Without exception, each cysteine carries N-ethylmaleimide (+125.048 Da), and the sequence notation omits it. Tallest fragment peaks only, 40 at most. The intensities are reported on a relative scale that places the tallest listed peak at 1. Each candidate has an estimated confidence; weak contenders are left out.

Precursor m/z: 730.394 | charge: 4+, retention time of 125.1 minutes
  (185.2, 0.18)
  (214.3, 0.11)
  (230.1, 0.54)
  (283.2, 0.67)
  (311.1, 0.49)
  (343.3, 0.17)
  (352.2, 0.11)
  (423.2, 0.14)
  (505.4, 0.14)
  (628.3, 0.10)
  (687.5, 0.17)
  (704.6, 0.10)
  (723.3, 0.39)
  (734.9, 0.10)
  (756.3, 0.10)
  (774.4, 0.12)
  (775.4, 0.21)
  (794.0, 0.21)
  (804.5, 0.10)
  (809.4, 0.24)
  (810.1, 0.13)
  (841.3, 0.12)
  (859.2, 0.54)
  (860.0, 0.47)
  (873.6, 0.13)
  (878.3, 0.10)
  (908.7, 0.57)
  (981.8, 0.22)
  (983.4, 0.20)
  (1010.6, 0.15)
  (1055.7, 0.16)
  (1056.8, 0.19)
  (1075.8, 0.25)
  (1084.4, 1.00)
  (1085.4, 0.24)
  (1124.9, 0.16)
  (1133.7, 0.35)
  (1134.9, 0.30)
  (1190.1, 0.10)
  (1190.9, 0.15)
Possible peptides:
* YFTQIVGFFVVEDHILHVTQGLVTR	99%
Modifications: none; Monoisotopic mass: 2917.5490 Da; Explained intensity: 56%; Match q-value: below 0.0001; Measured neutral mass: 2917.547 Da
Peak annotations: 283.2 (a(2)); 311.1 (b(2)); 687.5 (y(12)²⁺); 723.3 (y(19)³⁺); 756.3 (y(20)³⁺ or y(7)-H2O); 774.4 (y(7)); 794.0 (y(21)³⁺); 809.4 (b(7) or y(14)²⁺); 859.2 (y(15)²⁺); 873.6 (y(8)); 908.7 (y(16)²⁺); 1010.6 (y(9)); 1055.7 (y(18)²⁺); 1084.4 (y(19)²⁺); 1124.9 (y(20)-H2O²⁺); 1133.7 (y(20)²⁺); 1190.1 (y(21)²⁺)

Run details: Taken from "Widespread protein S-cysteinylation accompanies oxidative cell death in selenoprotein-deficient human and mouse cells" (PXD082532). Species listed for the study: Homo sapiens and Mus musculus. Sample conditions: extract: in-gel tryptic digest. Digestion enzyme: trypsin. Tandem mass spectra were obtained on Orbitrap Fusion Lumos by means of HCD fragmentation. Fragments were measured at unit resolution, so match them within 0.5 m/z.